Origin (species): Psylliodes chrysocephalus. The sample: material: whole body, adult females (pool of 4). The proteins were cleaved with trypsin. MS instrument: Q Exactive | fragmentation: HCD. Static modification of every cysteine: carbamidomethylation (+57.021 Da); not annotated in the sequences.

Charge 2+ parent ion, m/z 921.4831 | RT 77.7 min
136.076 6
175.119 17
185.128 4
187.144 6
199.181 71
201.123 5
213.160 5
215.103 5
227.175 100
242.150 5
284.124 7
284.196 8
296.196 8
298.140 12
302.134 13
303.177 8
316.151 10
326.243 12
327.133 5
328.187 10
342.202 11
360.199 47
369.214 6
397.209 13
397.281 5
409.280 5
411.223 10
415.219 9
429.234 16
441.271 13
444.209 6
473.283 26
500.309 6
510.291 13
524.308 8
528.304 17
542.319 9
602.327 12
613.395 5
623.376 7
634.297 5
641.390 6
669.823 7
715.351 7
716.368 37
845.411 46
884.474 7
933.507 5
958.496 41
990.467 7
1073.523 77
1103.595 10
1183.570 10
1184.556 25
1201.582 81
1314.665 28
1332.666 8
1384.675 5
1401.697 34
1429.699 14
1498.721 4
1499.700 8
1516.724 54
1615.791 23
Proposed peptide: LLVDSLQDLENELGQR (very high)
Formula: C78H132N22O29
Calculated mass: 1840.9531 Da
Error: -0.8 ppm
Intensity explained: 84%
Bonds covered: 14 of 15
Stretches of unproven order: none
Fragment matches: b2+ (227.175), y10+ (1201.582), y9+ (1073.523), a2+ (199.181), y13+ (1516.724), y3+ (360.199), y7+ (845.411), y8+ (958.496), y6+ (716.368), y12+ (1401.697), y11+ (1314.665), y4+ (473.283), y10-NH3+ (1184.556), y14+ (1615.791), b5+ (528.304), y1+ (175.119), internal VDS (302.134), b4+ (441.271), b5-H2O+ (510.291), b3+ (326.243), y5+ (602.327), internal DSL-H2O (298.140), y10-H2O+ (1183.570), internal LVD (328.187), internal DSL (316.151), internal LVDS (415.219), y2+ (303.177), y13-NH3+ (1499.700), internal VDS-H2O (284.124), b6-H2O+ (623.376), b8+ (884.474), a5+ (500.309), internal DSLQ (444.209), b6+ (641.390), internal VD (215.103), a6+ (613.395), internal SL (201.123), internal LQ (242.150), internal LV (213.160), y12-NH3+ (1384.675), y13-H2O+ (1498.721)